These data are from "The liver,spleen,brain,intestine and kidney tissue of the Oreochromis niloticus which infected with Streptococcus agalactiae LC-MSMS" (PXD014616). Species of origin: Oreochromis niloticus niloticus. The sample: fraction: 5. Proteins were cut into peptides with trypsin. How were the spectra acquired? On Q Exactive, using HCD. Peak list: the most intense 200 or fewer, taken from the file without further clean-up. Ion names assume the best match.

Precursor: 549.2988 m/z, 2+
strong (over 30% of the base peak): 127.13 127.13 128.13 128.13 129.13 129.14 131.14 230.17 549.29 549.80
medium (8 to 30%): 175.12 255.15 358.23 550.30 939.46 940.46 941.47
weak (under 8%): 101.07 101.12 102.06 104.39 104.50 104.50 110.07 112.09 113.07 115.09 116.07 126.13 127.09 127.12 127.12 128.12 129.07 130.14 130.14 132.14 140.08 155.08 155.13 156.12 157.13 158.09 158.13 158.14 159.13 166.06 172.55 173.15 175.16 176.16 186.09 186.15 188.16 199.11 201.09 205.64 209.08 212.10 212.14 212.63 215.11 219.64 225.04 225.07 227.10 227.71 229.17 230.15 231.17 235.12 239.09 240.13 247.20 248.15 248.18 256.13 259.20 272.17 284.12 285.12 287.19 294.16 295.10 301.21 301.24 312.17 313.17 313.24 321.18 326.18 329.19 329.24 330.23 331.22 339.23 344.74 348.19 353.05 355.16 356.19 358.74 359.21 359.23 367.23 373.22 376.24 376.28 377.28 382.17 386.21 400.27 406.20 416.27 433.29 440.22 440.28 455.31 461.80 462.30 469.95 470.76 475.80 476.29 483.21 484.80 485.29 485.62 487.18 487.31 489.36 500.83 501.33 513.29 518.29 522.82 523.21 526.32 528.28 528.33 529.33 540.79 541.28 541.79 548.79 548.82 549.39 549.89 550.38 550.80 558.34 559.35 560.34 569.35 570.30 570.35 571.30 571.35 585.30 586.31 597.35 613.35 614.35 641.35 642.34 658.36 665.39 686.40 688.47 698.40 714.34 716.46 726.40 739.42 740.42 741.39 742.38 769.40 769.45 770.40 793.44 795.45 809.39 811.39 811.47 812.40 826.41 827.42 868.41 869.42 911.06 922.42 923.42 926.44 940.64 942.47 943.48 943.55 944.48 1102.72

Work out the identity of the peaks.
175.12  y1
272.17  y2
329.19  y3
528.28  y5
585.30  y6
714.34  y7
811.39  y8
406.20  y8 2+
287.19  b1
513.29  b3
570.30  b4
641.35  b5
769.40  b6
826.41  b7
158.09  y1-NH3
255.15  y2-NH3
312.17  y3-NH3
440.22  y4-NH3
256.13  y5-NH3 2+
809.39  b7-NH3
259.20  a1
485.29  a3
613.35  a5
540.79  parent-NH3 2+
549.29  parent 2+
284.12  int PEG
355.16  int PEGA
483.21  int PEGAQ
101.07  Q immonium
102.06  E immonium
112.09  R-NH3 immonium
230.17  tag ion
126.13  reporter
127.12  reporter
127.12  reporter
127.13  reporter
127.13  reporter
128.12  reporter
128.13  reporter
128.13  reporter
129.13  reporter
129.14  reporter
130.14  reporter
130.14  reporter
131.14  reporter
132.14  reporter isotope
231.17  tag ion isotope
313.17  y3-NH3 isotope
549.80  parent 2+ isotope
550.30  parent 2+ 2nd isotope
550.80  parent 2+ 3rd isotope
571.30  b4 isotope
586.31  y6 isotope
614.35  a5 isotope
770.40  b6 isotope
812.40  y8 isotope

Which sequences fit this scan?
{"(+229.16)-GPEGAQGPR": 0.99}

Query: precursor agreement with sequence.
From the calculated m/z, 549.2987, an error of +0.2 ppm follows.

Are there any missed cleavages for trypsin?
The peptide contains none.

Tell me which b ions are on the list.
b1, b3, b4, b5, b6 and b7.